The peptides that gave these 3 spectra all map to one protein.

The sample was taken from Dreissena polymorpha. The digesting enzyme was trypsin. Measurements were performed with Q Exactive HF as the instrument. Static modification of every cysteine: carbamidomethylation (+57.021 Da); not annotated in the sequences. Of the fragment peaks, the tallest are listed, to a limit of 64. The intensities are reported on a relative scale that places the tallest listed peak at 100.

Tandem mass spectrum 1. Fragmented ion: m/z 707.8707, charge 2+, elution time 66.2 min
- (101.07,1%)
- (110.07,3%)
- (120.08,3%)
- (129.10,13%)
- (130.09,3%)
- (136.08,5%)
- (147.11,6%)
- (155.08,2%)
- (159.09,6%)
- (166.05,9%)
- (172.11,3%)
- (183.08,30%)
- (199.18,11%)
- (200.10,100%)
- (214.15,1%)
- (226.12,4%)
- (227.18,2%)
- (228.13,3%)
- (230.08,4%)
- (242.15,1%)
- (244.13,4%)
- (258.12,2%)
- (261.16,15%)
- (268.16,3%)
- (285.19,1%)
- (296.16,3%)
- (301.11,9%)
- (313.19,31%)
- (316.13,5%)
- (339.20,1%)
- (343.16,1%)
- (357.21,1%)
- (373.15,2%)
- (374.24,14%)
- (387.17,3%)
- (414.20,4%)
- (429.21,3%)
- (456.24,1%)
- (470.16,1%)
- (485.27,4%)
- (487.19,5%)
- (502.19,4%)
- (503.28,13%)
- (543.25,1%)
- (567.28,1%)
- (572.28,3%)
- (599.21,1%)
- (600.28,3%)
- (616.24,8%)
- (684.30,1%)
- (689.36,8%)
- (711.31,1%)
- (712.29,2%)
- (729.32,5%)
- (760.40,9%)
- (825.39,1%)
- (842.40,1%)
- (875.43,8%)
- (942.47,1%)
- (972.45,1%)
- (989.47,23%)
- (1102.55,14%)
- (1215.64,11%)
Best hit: AQLINDAWELNK - near certain
Fragment ions: 200.10 is b2, 313.19 is b3, 183.08 is b2-NH3, 989.47 is y8, 261.16 is y2, 1102.55 is y9, 374.24 is y3, 503.28 is y4, 129.10 is y1-H2O, 1215.64 is y10, 199.18 is internal-LI-CO, 760.40 is y6, 301.11 is internal-NDA, 875.43 is y7, 689.36 is y5, 159.09 is immonium W, 147.11 is y1, 316.13 is internal-WE, 487.19 is internal-NDAW, 244.13 is y2-NH3, 485.27 is y4-H2O, 230.08 is internal-ND, 502.19 is internal-DAWE, 414.20 is internal-INDA, 429.21 is y7-H2O++, 172.11 is a2, 296.16 is b3-NH3, 130.09 is y1-NH3, 387.17 is internal-AWE, 228.13 is internal-IN, 373.15 is internal-DAW, 258.12 is internal-AW, 227.18 is internal-LI, 285.19 is a3, 972.45 is y8-NH3, 343.16 is internal-IND, 357.21 is y3-NH3, 456.24 is internal-LIND, 214.15 is internal-QL-CO, 242.15 is internal-QL, 101.07 is immonium Q

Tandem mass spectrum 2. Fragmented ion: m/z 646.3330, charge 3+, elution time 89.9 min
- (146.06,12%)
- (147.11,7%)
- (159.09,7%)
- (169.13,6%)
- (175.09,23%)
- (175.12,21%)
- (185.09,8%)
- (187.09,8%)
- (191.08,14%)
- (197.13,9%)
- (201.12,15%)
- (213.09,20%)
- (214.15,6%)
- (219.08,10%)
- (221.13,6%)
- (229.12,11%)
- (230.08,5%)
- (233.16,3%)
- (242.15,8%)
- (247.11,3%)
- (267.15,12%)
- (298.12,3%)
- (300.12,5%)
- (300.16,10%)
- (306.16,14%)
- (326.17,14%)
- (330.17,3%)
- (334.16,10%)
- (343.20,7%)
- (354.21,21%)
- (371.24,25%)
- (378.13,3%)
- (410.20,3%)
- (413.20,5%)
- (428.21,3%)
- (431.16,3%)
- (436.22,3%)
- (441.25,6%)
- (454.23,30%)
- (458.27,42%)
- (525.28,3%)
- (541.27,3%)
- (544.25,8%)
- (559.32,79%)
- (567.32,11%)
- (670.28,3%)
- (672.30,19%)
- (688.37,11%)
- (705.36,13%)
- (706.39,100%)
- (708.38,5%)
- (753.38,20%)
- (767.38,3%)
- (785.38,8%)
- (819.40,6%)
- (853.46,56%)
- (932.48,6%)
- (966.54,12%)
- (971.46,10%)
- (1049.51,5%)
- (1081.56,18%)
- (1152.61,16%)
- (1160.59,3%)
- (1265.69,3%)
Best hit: MSPDLQIADLFFTSPVR - near certain
Fragment ions: 706.39 is y6, 559.32 is y5, 853.46 is y7, 458.27 is y4, 454.23 is internal-PDLQ, 371.24 is y3, 354.21 is y3-NH3, 175.12 is y1, 213.09 is internal-PD, 672.30 is b6, 1081.56 is y9, 1152.61 is y10, 201.12 is internal-DL-CO, 191.08 is a2, 326.17 is internal-PDL, 966.54 is y8, 688.37 is y6-H2O, 229.12 is internal-DL, 567.32 is internal-PDLQI, 219.08 is b2, 971.46 is b9, 300.16 is internal-IAD, 197.13 is internal-PV, 544.25 is b5, 185.09 is internal-SP, 785.38 is b7, 242.15 is internal-LQ, 441.25 is y4-NH3, 169.13 is internal-PV-CO, 214.15 is internal-LQ-CO, 221.13 is y4-NH3++, 300.12 is internal-SPD, 413.20 is internal-SPDL, 1265.69 is y11, 298.12 is b3-H2O, 431.16 is b4, 767.38 is b7-H2O

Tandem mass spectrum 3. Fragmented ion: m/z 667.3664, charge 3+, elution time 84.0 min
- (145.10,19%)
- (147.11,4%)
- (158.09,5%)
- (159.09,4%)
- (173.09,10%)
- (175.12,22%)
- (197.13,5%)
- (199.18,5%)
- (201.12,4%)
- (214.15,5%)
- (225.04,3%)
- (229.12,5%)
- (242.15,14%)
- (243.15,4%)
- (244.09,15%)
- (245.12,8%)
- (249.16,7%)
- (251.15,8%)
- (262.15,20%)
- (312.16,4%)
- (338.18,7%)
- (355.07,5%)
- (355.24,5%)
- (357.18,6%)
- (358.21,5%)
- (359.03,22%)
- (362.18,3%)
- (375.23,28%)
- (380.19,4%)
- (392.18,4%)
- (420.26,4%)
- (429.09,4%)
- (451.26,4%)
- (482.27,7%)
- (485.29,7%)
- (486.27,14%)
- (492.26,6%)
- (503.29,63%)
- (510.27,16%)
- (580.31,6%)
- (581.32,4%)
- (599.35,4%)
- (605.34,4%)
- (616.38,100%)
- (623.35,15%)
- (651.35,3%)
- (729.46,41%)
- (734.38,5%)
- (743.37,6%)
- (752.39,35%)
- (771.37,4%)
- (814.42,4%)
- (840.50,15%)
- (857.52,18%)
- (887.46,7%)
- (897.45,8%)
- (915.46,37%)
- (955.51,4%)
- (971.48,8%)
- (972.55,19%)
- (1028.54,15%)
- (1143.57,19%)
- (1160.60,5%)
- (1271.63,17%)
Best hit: TASLHLEYLDQLLQLSR - near certain
Fragment ions: 616.38 is y5, 503.29 is y4, 729.46 is y6, 915.46 is b8, 752.39 is b7, 375.23 is y3, 175.12 is y1, 262.15 is y2, 972.55 is y8, 1143.57 is b10, 145.10 is a2, 857.52 is y7, 1271.63 is b11, 510.27 is b5, 840.50 is y7-NH3, 623.35 is b6, 244.09 is internal-DQ, 1028.54 is b9, 486.27 is y4-NH3, 242.15 is internal-QL, 173.09 is b2, 251.15 is internal-LH, 245.12 is y2-NH3, 897.45 is b8-H2O, 482.27 is a5, 887.46 is a8, 338.18 is internal-SLH, 485.29 is y4-H2O, 357.18 is internal-LDQ, 492.26 is b5-H2O, 214.15 is internal-QL-CO, 734.38 is b7-H2O, 229.12 is internal-LD, 355.24 is internal-QLL, 358.21 is y3-NH3, 158.09 is y1-NH3, 420.26 is y7-H2O++, 955.51 is y8-NH3, 392.18 is internal-YLD, 451.26 is internal-SLHL, 243.15 is y4-H2O++, 380.19 is internal-HLE, 201.12 is internal-SL, 599.35 is y5-NH3, 605.34 is b6-H2O, 362.18 is internal-HLE-H2O

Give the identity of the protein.
Aminopeptidase (DPMN_193970, A0A9D3Y1E4).

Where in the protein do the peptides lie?
MSPDLQIADLFFTSPVR (461-477), AQLINDAWELNK (701-712), TASLHLEYLDQLLQLSR (739-755).

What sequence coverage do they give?
46 of its 987 residues (5%).